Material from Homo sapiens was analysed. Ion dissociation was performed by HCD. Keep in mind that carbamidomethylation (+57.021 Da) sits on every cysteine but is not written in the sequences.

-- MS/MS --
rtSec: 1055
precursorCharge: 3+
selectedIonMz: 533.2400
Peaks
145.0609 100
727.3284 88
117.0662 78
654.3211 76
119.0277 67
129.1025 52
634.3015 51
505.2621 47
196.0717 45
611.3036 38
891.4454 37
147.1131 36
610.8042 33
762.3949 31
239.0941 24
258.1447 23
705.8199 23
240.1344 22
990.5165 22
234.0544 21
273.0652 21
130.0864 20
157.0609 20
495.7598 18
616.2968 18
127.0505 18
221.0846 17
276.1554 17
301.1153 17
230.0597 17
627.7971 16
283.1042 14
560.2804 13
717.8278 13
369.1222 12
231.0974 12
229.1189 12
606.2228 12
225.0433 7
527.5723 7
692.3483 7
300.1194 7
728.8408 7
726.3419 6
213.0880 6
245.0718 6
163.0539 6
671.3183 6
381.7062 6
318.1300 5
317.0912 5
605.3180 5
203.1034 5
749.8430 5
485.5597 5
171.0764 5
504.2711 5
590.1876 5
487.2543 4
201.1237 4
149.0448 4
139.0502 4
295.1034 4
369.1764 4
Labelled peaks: [(654.32, "y_11++"), (129.10, "y_1-H2O+"), (634.30, "y_5+"), (505.26, "y_4+"), (611.30, "y_10++ iso1"), (891.45, "y_7+"), (147.11, "y_1+"), (610.80, "y_10++"), (762.39, "y_6+"), (258.14, "y_2-H2O+"), (990.52, "y_8+"), (273.07, "b_2-H2O+"), (130.09, "y_1-NH3+"), (495.76, "y_8++"), (616.30, "y_5-H2O+"), (276.16, "y_2+"), (560.28, "y_9++"), (300.12, "int. STE-H2O"), (381.71, "y_6++"), (318.13, "int. STE"), (590.19, "b_5-H2O+"), (487.25, "y_4-H2O+")]
Sequence: (+43.01)-SCSTEVEKETQEK
Estimated confidence: secure
Other possibilities: none in contention
PTMs: carbamylation on the N-terminus | Theoretical neutral mass: 1596.6937 Da | Mass error: +2.8 ppm | Explained intensity: 43% | Cleavages seen: 10 of 12 | Protein match: V-type proton ATPase subunit G 1 (ATP6V1G1, O75348) | Protein positions: 68-80 | Organism: Homo sapiens | Stretches of unproven order: S1-C2, T10-Q11